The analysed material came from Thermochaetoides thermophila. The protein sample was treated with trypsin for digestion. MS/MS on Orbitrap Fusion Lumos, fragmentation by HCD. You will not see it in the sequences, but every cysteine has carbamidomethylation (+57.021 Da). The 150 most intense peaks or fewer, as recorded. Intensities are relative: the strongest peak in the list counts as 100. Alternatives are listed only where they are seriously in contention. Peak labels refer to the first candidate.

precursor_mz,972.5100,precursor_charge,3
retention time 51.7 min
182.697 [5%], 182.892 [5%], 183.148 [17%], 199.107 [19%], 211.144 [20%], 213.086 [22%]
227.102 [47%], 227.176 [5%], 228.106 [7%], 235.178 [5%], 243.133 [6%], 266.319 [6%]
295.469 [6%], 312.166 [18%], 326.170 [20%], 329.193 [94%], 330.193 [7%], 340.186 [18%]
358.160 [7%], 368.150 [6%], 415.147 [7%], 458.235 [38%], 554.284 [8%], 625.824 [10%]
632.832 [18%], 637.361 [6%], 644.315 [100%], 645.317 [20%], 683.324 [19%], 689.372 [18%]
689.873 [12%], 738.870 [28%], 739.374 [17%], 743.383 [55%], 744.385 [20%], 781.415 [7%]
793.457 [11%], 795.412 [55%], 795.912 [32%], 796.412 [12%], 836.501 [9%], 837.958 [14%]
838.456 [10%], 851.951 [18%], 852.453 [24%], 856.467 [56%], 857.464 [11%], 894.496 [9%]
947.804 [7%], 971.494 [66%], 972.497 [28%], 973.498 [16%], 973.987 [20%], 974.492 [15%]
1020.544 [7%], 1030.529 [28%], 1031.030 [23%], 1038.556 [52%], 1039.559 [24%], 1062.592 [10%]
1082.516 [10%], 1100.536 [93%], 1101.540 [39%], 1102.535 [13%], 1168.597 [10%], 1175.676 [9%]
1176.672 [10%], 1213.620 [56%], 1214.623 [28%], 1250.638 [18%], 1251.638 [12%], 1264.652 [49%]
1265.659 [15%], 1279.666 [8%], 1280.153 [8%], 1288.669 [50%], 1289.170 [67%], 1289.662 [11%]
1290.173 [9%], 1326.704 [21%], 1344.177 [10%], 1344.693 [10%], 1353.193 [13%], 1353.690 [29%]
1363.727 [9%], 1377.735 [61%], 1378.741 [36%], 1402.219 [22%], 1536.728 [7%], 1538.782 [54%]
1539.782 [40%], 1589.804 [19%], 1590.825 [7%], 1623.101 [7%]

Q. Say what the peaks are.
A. 644.315: y5, 329.193: y3, 1100.536: y9, 1289.170: y23^2 13C, 1377.735: b13, 856.467: y7, 1213.620: y10, 795.412: b15^2, 743.383: y6, 1538.782: y13, 1288.669: y23^2, 227.102: int PE, 1539.782: y13 13C, 1101.540: y9 13C, 458.235: y4, 1378.741: b13 13C, 795.912: b15^2 13C, 1353.690: y24^2 13C, 1030.529: b19^2, 1214.623: y10 13C, 852.453: b16^2 13C, 1031.030: b19^2 13C, 213.086: int DP, 1326.704: y11, 645.317: y5 13C, 211.144: b2, 326.170: int PDL, 744.385: y6 13C, 1589.804: b15, 199.107: int PE-28, 683.324: int PDLLED, 340.186: b3, 312.166: y3-17, 689.372: b13^2, 851.951: b16^2, 183.148: a2, 1102.535: y9 13C2, 1353.193: y24^2, 796.412: b15^2 13C2, 689.873: b13^2 13C, 793.457: b7, 857.464: y7 13C, 1289.662: y23^2 13C2, 1082.516: y9-18, 1176.672: b11 13C, 1344.177: y24-18^2, 1175.676: b11, 1290.173: y23^2 13C3, 1279.666: y23-18^2, 228.106: int PE 13C, 415.147: int SDPD, 330.193: y3 13C, 358.160: int LED, 637.361: b6, 243.133: int LE, 227.176: int LL

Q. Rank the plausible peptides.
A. {"IPEPSIRPSVVSDPDLLEDLVWEPGR": "99%"}

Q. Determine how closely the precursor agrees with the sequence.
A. The expected m/z is 972.5098, making the error +0.2 ppm.

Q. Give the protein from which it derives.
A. Uncharacterized protein (CTHT_0003820, G0RZQ7, Chaetomium thermophilum), residues 116 to 141.

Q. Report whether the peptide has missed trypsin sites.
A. No, none.